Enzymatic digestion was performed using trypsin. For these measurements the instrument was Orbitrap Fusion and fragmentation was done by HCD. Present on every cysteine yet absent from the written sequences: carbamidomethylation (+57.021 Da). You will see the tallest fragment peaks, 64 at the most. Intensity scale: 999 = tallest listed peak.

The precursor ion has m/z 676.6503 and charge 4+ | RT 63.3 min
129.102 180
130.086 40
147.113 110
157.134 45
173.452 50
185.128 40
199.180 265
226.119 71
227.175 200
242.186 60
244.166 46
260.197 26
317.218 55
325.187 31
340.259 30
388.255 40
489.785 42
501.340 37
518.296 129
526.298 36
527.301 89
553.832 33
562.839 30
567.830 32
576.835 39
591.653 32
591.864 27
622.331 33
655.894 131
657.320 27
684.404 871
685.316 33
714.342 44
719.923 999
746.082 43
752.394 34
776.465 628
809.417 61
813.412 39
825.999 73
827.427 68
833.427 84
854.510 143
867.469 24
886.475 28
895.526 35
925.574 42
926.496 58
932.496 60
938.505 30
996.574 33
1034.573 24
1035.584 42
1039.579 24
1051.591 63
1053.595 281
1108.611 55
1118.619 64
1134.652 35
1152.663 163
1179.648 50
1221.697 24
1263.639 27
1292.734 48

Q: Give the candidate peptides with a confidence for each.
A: IILKPASDGTGVIAGGATRPVVELAGIK
Match confidence: almost certain
Lower-ranked matches: none in contention

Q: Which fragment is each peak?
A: 147.113 y1, 260.197 y2, 317.218 y3, 388.255 y4, 501.340 y5, 925.574 y9, 591.864 y11++, 655.894 y13++, 684.404 y14++, 719.923 y15++, 776.465 y16++, 825.999 y17++, 854.510 y18++, 1034.573 y22++, 1118.619 y24++, 746.082 y24+++, 227.175 b2, 340.259 b3, 895.526 b9, 996.574 b10, 1053.595 b11, 527.301 b11++, 1152.663 b12, 576.835 b12++, 129.102 y1-H2O, 130.086 y1-NH3, 242.186 y2-H2O, 489.785 b10-H2O++, 1035.584 b11-H2O, 518.296 b11-H2O++, 1134.652 b12-H2O, 567.830 b12-H2O++, 199.180 a2, 157.134 internal IA-CO, 185.128 internal IA

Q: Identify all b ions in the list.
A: b2, b3, b9, b10, b11 and b12.

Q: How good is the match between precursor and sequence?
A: From the calculated m/z, 676.6496, an error of +1.0 ppm follows.